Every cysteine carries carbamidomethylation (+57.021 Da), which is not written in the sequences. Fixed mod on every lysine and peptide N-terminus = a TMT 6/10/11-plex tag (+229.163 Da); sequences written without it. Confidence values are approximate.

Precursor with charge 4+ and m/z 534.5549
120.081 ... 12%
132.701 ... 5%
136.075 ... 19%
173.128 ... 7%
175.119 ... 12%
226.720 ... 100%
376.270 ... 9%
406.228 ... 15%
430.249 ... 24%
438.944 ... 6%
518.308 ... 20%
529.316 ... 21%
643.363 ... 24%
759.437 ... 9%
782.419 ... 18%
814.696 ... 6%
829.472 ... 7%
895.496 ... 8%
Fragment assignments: y1 +R at 175.12, y4 +PFV at 518.31, y6 +TY at 782.42, y7 +L at 895.50, b2 +EA at 430.25, b3 +V at 529.32, b4 +N at 643.36, b6 +VS at 829.47, imm. F at 120.08, imm. Y at 136.08
Proposed peptide: EAVNVSLANLLTYPFVR
Posterior probability: 99%
Runners-up: none in contention
Modified residues: only the fixed ones
Theoretical neutral mass: 2134.1989 Da
Precursor error: -3.9 ppm
Bond coverage: 8 of 16
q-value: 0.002
Neutral mass: 2134.190 Da
Order not shown by the fragments: E1-A2, V5-S6, L7-L10, T12-Y13, P14-V16

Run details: Species sampled: Arabidopsis thaliana. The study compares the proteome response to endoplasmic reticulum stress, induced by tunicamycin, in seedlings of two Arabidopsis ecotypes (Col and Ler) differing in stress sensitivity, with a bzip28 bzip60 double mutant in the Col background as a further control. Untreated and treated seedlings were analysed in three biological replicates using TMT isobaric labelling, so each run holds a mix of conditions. Experimental condition: material: whole seedlings. Digestion was done with trypsin. Precursors were fragmented using HCD; instrument: Q Exactive.